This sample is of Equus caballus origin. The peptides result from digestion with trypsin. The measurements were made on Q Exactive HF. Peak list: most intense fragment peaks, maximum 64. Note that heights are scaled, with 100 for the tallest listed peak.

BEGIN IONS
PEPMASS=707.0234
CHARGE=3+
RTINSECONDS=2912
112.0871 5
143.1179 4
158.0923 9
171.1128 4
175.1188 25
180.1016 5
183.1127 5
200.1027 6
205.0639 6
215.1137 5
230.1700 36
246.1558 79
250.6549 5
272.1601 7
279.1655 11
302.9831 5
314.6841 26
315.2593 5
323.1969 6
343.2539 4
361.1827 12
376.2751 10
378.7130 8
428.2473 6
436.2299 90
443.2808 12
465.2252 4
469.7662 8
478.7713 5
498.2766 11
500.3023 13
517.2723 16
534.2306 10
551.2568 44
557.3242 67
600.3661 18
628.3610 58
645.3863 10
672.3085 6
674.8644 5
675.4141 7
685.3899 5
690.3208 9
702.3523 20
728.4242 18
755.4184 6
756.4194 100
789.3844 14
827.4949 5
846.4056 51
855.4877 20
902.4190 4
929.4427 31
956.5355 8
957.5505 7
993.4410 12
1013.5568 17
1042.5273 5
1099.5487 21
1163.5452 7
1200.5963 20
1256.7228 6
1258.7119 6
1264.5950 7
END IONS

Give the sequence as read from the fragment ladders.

The precursor's neutral mass is 2118.048 Da, given m/z 707.0234 and charge 3+.

y-ion series, C-terminus onward, starting at 19.018 (water plus a proton):
y1 175.1188: +156.1010 = R
y2 246.1558: +71.0370 = A
y3 361.1827: +115.0269 = D
y? 517.2723: +156.0896 = a gap consistent with R, or G + V
y? 702.3523: +185.0800 = a gap consistent with A + N, or G + Q
y? 789.3844: +87.0321 = S
y? 846.4056: +57.0212 = G
y? 993.4410: +147.0354 = M(+15.99)
y? 1163.5452: +170.1042 = a gap consistent with A + V, or G + L/I
y? 1264.5950: +101.0498 = T
Between the last y ion and the whole peptide (MH+): 854.46 = an unread stretch

Take a proton (1.007) as the start and read the b series from the N-terminus:
b? 443.2808: +442.2735 = a gap consistent with G + R, or N + V, after taking off the terminal +229.16
b? 500.3023: +57.0215 = G
b? 557.3242: +57.0219 = G
b? 628.3610: +71.0368 = A
b? 756.4194: +128.0584 = Q
b? 855.4877: +99.0683 = V
b? 956.5355: +101.0478 = T
b? 1013.5568: +57.0213 = G

From b 1013.5568, y 993.4410 and the neutral mass: 113.07 = L/I

Together the steps give {442.2735}GGAQVTGLM(ox)GS{185.0800}{156.0896}DAR, with each open stretch written as its mass. Read L as L or I.

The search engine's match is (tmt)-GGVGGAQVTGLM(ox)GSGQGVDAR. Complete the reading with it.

The gap of 442.2735 is (tmt)-GGV, calculated 442.274.
The gap of 185.0800 is GQ, calculated 185.080.
The gap of 156.0896 is GV, calculated 156.090.
Peptide mass: 2118.069 Da (calculated).

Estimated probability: 99%
Ion assignments:
- 112.0871: immonium R-NH3
- 143.1179: internal GL-CO
- 158.0923: y1-NH3+
- 171.1128: internal GL
- 175.1188: y1+
- 200.1027: internal AQ
- 205.0639: internal M(ox)G
- 230.1700: intact tag
- 246.1558: y2+
- 272.1601: internal TGL
- 361.1827: y3+
- 443.2808: b3+
- 500.3023: b4+
- 517.2723: y5+
- 557.3242: b5+
- 600.3661: a6+
- 628.3610: b6+
- 702.3523: y7+
- 728.4242: a7+
- 756.4194: b7+
- 789.3844: y8+
- 827.4949: a8+
- 846.4056: y9+
- 855.4877: b8+
- 929.4427: y10-CH4SO+
- 956.5355: b9+
- 993.4410: y10+
- 1013.5568: b10+
- 1042.5273: y11-CH4SO+
- 1099.5487: y12-CH4SO+
- 1163.5452: y12+
- 1200.5963: y13-CH4SO+
- 1264.5950: y13+